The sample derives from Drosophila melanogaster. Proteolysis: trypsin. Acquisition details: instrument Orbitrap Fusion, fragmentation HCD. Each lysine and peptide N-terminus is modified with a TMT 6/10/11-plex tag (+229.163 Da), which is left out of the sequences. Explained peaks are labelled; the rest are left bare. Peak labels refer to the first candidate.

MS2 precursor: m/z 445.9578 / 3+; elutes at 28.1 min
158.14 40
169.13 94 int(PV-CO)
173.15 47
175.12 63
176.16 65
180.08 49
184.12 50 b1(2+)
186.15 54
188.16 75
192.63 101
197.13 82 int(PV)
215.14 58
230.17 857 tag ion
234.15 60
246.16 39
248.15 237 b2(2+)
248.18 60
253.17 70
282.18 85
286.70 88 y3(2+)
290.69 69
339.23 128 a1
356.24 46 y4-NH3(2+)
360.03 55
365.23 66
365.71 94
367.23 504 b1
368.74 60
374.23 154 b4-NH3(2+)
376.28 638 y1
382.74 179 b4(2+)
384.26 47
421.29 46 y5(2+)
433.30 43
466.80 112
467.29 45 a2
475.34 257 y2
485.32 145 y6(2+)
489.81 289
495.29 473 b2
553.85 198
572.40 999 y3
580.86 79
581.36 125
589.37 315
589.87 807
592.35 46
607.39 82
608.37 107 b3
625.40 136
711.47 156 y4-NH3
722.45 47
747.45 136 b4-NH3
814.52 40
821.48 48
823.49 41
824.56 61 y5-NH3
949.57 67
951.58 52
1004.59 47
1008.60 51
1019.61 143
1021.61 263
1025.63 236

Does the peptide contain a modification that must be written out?
No modifications to list.

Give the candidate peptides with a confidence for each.
#1 HQLRPVK [0.99]

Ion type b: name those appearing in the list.
b1, b2, b3 and b4.